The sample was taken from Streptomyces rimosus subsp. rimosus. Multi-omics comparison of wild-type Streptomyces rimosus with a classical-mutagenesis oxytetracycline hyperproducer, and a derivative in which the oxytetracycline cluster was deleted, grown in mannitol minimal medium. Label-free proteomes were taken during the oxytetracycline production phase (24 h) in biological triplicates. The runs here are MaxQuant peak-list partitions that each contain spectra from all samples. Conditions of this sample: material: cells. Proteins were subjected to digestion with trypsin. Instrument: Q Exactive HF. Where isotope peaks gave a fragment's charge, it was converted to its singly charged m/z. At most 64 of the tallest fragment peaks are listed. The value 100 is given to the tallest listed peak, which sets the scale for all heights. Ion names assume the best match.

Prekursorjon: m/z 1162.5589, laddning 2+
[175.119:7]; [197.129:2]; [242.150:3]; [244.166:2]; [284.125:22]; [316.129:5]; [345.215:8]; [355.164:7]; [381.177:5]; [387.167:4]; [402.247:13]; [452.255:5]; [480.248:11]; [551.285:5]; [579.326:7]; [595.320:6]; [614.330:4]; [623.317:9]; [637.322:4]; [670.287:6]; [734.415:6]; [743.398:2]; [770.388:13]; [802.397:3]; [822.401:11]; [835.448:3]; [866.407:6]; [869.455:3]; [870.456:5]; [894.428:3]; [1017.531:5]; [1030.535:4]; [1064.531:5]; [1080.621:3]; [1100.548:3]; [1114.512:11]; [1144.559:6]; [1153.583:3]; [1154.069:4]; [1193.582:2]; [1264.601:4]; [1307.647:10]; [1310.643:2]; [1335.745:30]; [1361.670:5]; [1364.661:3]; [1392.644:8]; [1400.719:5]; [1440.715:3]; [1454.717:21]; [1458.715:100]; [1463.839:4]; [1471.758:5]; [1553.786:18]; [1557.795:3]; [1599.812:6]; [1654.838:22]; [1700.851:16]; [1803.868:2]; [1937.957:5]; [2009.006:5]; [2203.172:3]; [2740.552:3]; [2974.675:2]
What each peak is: y(3) +PTK = 345.215, y(5) +YE = 637.322, y(8) +AAD = 894.428, y(10) +GL = 1064.531, y(11) +E = 1193.582, y(12) +A = 1264.601, y(13) +P = 1361.670, y(14) +P = 1458.715, y(15) +V = 1557.795, y(16) +P = 1654.838, y(19) +PGE = 1937.957, y(20) +A = 2009.006, b(2) +WE = 316.129, b(3) +A = 387.167, b(6) +PGE = 670.287, b(8) +PV = 866.407, y(14)-H2O = 1440.715, y(15)-H2O 2+ = 770.388, internal GLA = 242.150, internal PGE = 284.125, internal EAPG = 355.164, internal PGEP = 381.177, internal PGEPV = 480.248
Potential peptides:
1. WEAPGEPVPPAEGLAADYEPTK: 0.98
Mods: none
Chemical formula: C106H154N24O35
Calculated monoisotopic mass: 2323.1008 Da
Share of listed intensity explained: 49%
Cleavages seen: 12 of 21
Protein: Mannosylglycerate hydrolase (mngB, A0ABY3Z5J5)
Position in protein: 36-57
Organism: Streptomyces rimosus
Residues whose order the peaks leave open: W1-E2, P4-E6, G13-L14, A15-D17, Y18-E19, P20-K22